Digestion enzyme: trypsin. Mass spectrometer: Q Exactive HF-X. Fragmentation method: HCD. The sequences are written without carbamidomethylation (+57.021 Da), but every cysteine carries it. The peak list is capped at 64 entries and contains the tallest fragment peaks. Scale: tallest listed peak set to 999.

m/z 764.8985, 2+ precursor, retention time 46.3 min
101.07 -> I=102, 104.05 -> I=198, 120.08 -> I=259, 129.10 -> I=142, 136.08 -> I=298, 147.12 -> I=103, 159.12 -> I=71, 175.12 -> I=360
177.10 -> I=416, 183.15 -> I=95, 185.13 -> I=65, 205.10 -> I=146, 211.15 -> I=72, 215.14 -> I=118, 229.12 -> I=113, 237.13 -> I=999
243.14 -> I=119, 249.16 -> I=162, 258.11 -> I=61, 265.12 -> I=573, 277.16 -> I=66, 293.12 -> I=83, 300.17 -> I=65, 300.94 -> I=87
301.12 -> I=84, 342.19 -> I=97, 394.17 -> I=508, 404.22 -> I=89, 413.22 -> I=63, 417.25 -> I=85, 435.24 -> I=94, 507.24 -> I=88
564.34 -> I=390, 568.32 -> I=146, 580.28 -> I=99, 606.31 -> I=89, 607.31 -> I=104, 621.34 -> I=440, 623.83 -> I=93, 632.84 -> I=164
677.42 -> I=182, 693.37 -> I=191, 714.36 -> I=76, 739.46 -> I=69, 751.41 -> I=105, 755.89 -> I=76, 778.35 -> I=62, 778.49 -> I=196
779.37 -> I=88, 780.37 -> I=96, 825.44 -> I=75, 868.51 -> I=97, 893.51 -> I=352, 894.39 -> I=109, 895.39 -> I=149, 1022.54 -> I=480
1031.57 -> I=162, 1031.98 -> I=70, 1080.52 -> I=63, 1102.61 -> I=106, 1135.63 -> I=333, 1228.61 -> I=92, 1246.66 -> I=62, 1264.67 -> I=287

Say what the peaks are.
* 237.13 = a2
* 265.12 = b2
* 394.17 = b3
* 1022.54 = y9
* 177.10 = internal-GF-CO
* 564.34 = y5
* 175.12 = y1
* 1135.63 = y10
* 136.08 = imm. Y
* 1264.67 = y11
* 120.08 = imm. F
* 677.42 = y6
* 632.84 = y11++
* 568.32 = y10++
* 205.10 = internal-GF
* 243.14 = internal-EL
* 215.14 = internal-TI
* 623.83 = y11-H2O++
* 293.12 = internal-YE
* 755.89 = precursor-H2O++
* 1246.66 = y11-H2O

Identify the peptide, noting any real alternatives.
TYELEDTIGGFKR
Assignment confidence: 99%
Alternative assignments: n/a

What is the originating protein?
16S rRNA (Guanine(966)-N(2))-methyltransferase RsmD (rsmD, A0A1D2KPV4, Brochothrix thermosphacta), residues 154 to 166.